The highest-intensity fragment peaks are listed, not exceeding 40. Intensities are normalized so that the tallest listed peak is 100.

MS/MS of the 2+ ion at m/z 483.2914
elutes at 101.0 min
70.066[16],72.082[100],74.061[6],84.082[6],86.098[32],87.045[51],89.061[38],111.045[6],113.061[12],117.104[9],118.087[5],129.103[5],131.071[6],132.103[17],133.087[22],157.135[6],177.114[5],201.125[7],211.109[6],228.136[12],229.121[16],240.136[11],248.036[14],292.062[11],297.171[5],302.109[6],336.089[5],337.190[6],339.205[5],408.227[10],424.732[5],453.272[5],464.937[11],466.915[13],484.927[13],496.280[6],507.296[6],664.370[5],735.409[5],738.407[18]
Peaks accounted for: 132.103 = y1 +L, 229.121 = b2 +VE, 496.280 = b5 +VPA, 664.370 = b7 +PA, 735.409 = b8 +A, 211.109 = b2-H2O, 201.125 = a2, 240.136 = internal APA, 337.190 = internal PAPA, 339.205 = internal PAAV, 408.227 = internal PAPAA, 507.296 = internal PAPAAV, 70.066 = immonium P, 72.082 = immonium V, 86.098 = immonium L/I
Assignment: VEVPAPAAVL, near certain, 99%
Modifications: none | Chemical formula: C45H76N10O13 | Error: +9.2 ppm | From protein: Methylated-DNA--protein-cysteine methyltransferase (MGMT, P16455) | Position in protein: 44-53 | Species: Homo sapiens | Precursor neutral mass: 964.568 Da

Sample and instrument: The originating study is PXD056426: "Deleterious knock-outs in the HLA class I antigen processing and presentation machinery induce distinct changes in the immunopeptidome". The sample analysed here came from Homo sapiens. Data were acquired on peptides that had not been treated with a protease. The instrument was Q Exactive HF, and the fragmentation method was HCD.